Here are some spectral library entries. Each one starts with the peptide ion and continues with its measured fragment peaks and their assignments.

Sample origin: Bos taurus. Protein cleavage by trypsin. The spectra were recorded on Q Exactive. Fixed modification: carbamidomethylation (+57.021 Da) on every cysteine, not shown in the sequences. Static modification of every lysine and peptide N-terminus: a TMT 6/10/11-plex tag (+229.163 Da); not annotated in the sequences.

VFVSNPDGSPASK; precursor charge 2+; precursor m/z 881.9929
(110.072,3)
(159.092,3)
(173.150,4)
(175.119,3)
(175.157,6)
(188.160,7)
(219.150,4)
(229.168,4)
(230.171,100) intact tag
(248.181,5)
(301.244,31) a1
(329.239,56) b1
(376.276,22) y1
(448.313,7) a2
(463.308,15) y2
(476.308,46) b2
(547.380,8) a3
(575.377,30) b3
(631.399,44) y4
(644.397,4) b4-H2O
(662.409,19) b4
(677.387,3)
(718.432,7) y5
(748.459,6)
(758.450,7)
(775.453,41) y6
(872.988,6) precursor-H2O²⁺
(873.483,17) precursor-NH3²⁺
(890.478,4) y7
(987.532,35) y8
(1045.551,4) b8
(1101.576,7) y9
(1132.587,9) b9
(1188.611,14) y10
(1287.677,5) y11
(1434.747,9) y12
(1604.857,7)
(1605.865,11)
(1607.831,4)
(1608.854,5)
How sure: near certain, 99%

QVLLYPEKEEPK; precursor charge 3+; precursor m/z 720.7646
(110.072,28)
(120.081,16)
(136.076,14) immonium Y
(169.134,19)
(173.150,8)
(175.119,15)
(176.160,10)
(188.159,10)
(197.128,7)
(230.170,100) intact tag
(248.180,81)
(315.260,9)
(330.233,10) a1
(343.254,12)
(358.228,32) b1
(376.275,16) y1
(407.253,13)
(421.251,11)
(442.275,8)
(449.761,11)
(457.297,19) b2
(462.769,9)
(471.774,11)
(473.328,36) y2
(528.314,9)
(544.838,7) y5²⁺
(570.381,24) b3
(657.886,22) y7²⁺
(683.465,20) b4
(739.418,10) y8²⁺
(844.485,7) b10²⁺
(846.531,13) b5
(852.505,9) y10²⁺
(902.032,7) y11²⁺
(902.531,8) y11²⁺+i
(1001.592,9)
(1002.082,23)
(1097.559,9)
(1098.545,7)
(1314.765,9) y7
How sure: near certain, 99%